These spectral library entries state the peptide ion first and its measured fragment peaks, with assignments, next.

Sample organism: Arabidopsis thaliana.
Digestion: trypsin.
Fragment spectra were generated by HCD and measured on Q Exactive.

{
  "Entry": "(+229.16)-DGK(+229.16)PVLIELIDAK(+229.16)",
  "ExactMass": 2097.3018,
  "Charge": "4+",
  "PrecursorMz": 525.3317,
  "ms2": [[102.054,3,"Imm-E"],[149.883,6],[149.898,3],[159.076,2],[169.133,2,"internal PV-CO"],[173.443,2],[173.462,2],[197.128,2,"internal PV"],[199.179,4],[201.123,2,"internal ID-CO"],[215.138,2,"internal IE-CO"],[229.117,2,"internal ID"],[230.170,8,"intact tag"],[243.133,3,"internal IE"],[248.180,2],[326.172,2],[345.195,3,"b1+"],[376.275,23,"y1+"],[380.240,6,"b3++"],[428.767,2,"b4++"],[433.296,3],[447.312,34,"y2+"],[464.305,7],[477.801,3],[478.301,24,"b5++"],[490.316,4],[520.847,6],[534.343,6],[534.844,63,"b6++"],[544.326,3,"y3-H2O+"],[556.806,5],[561.339,3],[562.339,61,"y3+"],[577.352,7],[577.889,4],[578.348,2],[590.891,4],[591.386,36,"b7++"],[606.343,2],[634.420,4],[634.836,2],[641.912,9],[648.837,3],[654.870,10],[655.402,12],[655.907,100,"b8++"],[662.407,7],[675.422,14,"y4+"],[689.438,1],[690.444,3],[698.454,3],[705.385,2],[710.387,1],[711.942,1],[712.448,19,"b9++"],[712.950,19,"b9++ M+1"],[759.479,1,"b3+"],[767.471,2],[788.511,4,"y5+"],[791.444,6],[917.541,2,"y6+"],[1068.676,2,"b6+"],[1152.648,2],[1153.673,2]]
}
Match confidence: near certain